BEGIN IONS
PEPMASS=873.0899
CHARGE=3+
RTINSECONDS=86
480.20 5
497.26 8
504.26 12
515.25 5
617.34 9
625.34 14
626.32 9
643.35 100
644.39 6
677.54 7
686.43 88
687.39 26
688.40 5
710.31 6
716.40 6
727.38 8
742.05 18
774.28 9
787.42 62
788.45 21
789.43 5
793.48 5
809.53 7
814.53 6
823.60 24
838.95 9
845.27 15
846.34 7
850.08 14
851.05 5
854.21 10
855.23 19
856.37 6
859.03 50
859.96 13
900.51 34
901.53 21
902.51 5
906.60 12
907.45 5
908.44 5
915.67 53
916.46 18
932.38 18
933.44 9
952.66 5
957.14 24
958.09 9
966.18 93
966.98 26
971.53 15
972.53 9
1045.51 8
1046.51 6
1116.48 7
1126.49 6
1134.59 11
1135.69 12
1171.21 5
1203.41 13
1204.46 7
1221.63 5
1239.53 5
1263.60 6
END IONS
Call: DHDTGVSPVFAGGIEYAITPEIATR via the M+1 peak
Probability correct: 0.85
Alternative assignments: none
Modifications: none; Explained intensity: 61%; Measured neutral mass: 2616.248 Da (M+1 peak); Residues the ladder does not order: D1-V6, S7-V9, F10-A11, G12-I14, P20-I22
Peak assignments:
- b19++, 966.18
- y6, 686.43
- y7, 787.42
- b18++, 915.67
- b17++, 859.03
- y8, 900.51
- y6 M+1, 687.39
- b19-H2O++, 957.14
- b16++, 823.60
- y7 M+1, 788.45
- y8 M+1, 901.53
- y16++, 855.23
- b15++, 742.05
- y9, 971.53
- b6, 625.34
- b17-H2O++, 850.08
- b22++, 1135.69
- b18-H2O++, 906.60
- y10, 1134.59
- y9 M+1, 972.53
- b14++, 677.54
- b11, 1126.49
- y11, 1263.60
- b9, 908.44
- b23++, 1171.21
- b24++, 1221.63

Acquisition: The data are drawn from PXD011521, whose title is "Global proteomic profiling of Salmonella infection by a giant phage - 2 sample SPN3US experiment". Cleavage enzyme: trypsin. MS/MS acquired on LTQ Orbitrap Velos. Fragments were measured at unit resolution, so match them within 0.5 m/z.